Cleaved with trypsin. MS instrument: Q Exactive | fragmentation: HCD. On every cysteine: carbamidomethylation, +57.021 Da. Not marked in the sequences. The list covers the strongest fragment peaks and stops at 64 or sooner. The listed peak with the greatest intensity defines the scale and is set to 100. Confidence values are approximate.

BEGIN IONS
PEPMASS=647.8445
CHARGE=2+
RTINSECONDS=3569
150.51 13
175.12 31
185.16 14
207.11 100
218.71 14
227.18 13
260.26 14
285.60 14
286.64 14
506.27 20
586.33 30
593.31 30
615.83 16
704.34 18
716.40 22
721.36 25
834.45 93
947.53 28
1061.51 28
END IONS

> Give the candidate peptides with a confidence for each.
VTM(ox)ILQSPSFR (prob. 0.99)

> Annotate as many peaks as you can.
ion	m/z
y1	175.12
y4	506.27
y5	593.31
y6-NH3	704.34
y6	721.36
y7	834.45
y8	947.53

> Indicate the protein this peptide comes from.
Beta-adducin (ADD2, P35612), residues 54 to 64.

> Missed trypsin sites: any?
No site was missed.

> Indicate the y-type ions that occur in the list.
y1, y4, y5, y6, y7 and y8.

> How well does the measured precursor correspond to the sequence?
Taking 647.8448 as the calculated m/z, the error equals -0.5 ppm.